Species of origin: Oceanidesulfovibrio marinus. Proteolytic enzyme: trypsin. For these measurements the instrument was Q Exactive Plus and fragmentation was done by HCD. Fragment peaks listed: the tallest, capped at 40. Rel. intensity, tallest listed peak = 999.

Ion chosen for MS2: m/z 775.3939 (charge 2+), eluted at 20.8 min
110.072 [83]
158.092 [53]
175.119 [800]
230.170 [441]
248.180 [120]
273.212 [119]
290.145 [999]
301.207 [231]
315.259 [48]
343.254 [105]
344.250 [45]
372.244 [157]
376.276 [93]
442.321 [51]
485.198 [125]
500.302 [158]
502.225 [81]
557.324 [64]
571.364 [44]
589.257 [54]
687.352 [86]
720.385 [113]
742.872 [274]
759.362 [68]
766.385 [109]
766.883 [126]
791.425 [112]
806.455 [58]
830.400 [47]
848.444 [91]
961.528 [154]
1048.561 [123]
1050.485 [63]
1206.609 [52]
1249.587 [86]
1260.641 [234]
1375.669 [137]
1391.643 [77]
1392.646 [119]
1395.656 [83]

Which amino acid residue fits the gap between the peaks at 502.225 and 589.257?
The difference is 87.032, which corresponds to serine (S), residue mass 87.032.

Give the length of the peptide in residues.
It contains 13 residues.

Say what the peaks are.
175.119: y1 +R | 290.145: y2 +D | 502.225: y4 +PD | 589.257: y5 +S | 759.362: y7 +GL | 830.400: y8 +A | 1050.485: y10 +GY | 1249.587: y12 +AQ | 301.207: b1 +(+229.16)-A | 372.244: b2 +A | 500.302: b3 +Q | 557.324: b4 +G | 720.385: b5 +Y | 791.425: b6 +A | 848.444: b7 +G | 961.528: b8 +L | 1048.561: b9 +S | 1260.641: b11 +PD | 1375.669: b12 +D | 158.092: y1-17 | 485.198: y4-17 | 273.212: a1 | 344.250: a2 | 766.385: precursor-18^2+ | 766.883: precursor-17^2+ | 230.170: tag ion

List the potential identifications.
(+229.16)-AAQGYAGLSPDDR (confidence 99%)

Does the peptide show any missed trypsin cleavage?
Missed sites: 0.

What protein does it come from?
histidine kinase (DQK91_02600, A0A6P1ZMT9), residues 259 to 271.

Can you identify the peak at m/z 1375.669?
mz=1375.669; ion=b12; description=the first 12 residues (AAQGYAGLSPDD), charge 1+